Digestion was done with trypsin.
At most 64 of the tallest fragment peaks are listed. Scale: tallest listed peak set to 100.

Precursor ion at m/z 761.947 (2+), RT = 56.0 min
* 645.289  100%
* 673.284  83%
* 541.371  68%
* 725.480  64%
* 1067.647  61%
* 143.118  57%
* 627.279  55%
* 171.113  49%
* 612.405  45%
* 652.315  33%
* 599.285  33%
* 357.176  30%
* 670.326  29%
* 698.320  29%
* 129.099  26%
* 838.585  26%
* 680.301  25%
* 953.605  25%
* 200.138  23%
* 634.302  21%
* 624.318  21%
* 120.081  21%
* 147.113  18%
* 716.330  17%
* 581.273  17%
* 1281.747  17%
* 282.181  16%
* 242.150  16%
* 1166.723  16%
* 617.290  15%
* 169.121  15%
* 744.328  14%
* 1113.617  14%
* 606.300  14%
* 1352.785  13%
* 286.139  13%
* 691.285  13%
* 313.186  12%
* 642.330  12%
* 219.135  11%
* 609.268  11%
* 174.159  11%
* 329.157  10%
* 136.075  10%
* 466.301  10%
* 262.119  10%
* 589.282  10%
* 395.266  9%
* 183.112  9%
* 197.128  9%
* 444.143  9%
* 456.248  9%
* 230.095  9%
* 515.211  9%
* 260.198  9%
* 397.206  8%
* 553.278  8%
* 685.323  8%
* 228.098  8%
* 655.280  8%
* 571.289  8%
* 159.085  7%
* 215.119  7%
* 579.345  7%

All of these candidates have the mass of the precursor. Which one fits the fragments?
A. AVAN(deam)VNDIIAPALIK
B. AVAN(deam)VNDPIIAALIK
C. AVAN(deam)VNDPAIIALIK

AVAN(deam)VNDIIAPALIK, option A. Matched ions (b and y): 15 for A, 13 for B and 13 for C.

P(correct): 0.99
Ions assigned:
147.113 y1
260.198 y2
541.371 y5
612.405 y6
838.585 y8
953.605 y9
1067.647 y10
1166.723 y11
1281.747 y12
1352.785 y13
171.113 b2
242.150 b3
357.176 b4
456.248 b5
685.323 b7
143.118 a2
282.181 int IAP
286.139 int VAN(deam)
395.266 int IIAP